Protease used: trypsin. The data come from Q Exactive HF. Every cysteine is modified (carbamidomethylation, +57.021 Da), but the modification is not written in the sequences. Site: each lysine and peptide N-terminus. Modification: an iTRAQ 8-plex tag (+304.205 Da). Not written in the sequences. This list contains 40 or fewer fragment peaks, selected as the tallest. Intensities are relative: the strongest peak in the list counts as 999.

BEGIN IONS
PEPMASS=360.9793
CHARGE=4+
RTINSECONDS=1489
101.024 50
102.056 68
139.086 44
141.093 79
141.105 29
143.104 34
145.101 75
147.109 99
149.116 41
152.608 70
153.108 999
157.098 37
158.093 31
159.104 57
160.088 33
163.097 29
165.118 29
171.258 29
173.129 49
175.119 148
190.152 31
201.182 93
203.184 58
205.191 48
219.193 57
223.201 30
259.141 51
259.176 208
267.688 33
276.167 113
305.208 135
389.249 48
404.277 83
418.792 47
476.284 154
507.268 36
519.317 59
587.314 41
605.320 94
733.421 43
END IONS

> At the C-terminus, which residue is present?
Arginine, R.

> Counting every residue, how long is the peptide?
7 residues long.

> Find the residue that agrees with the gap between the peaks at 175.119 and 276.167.
It works out to 101.048, which fits threonine (T) (residue mass 101.048).

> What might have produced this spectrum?
VKESITR, 0.95

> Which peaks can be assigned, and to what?
175.119 y1 | 276.167 y2 | 389.249 y3 | 476.284 y4 | 605.320 y5 | 519.317 y6²⁺ | 404.277 b1 | 418.792 b2²⁺ | 158.093 y1-NH3 | 259.141 y2-NH3 | 587.314 y5-H2O | 102.056 imm(E)